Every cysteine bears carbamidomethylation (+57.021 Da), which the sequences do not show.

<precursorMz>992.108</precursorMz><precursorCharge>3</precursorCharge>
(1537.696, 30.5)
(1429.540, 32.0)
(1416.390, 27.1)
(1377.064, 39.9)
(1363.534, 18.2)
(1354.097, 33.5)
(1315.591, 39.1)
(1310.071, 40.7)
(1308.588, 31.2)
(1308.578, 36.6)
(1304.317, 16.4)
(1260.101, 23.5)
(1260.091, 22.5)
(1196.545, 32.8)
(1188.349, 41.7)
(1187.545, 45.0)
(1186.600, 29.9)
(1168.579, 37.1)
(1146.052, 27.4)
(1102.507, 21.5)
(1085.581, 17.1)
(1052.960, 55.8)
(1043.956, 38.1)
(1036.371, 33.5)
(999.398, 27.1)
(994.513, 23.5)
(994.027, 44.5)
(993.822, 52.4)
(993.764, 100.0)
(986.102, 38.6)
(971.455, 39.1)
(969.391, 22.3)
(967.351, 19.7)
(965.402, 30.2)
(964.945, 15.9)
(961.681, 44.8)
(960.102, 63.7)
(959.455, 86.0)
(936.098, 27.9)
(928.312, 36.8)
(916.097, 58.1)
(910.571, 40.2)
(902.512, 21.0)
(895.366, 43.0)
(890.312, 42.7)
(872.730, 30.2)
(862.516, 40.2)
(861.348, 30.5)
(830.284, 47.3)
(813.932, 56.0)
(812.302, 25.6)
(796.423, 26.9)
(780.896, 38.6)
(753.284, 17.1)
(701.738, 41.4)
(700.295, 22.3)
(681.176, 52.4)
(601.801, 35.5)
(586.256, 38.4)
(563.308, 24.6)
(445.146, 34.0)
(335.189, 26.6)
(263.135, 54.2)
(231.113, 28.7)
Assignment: MVEPENAVTITPLRPEDDY(ph)S(ph)PRER
Posterior probability: 80%
Runners-up: MVEPENAVTIT(ph)PLRPEDDY(ph)SPRER 5%
Protein's organism: Homo sapiens
Observed mass: 2973.302 Da
Peak identities, taking the likeliest candidate: 231.11 [b2], 586.26 [b5], 700.30 [b6], 895.37 [y13 2+], 959.46 [precursor-H3PO4 3+], 967.35 [y6], 971.46 [b9], 986.10 [precursor-H2O 3+], 1043.96 [y16-H2O 2+], 1052.96 [y16 2+], 1102.51 [y17 2+], 1146.05 [y19-H3PO4 2+], 1168.58 [b11-NH3]

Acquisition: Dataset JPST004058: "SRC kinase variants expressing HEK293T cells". This sample is of Homo sapiens origin. Lysate digested with EasyPep Mini kit; phosphopeptides enriched with High-Select TiO2 kit; LC-MS/MS. Proteins were proteolysed with trypsin.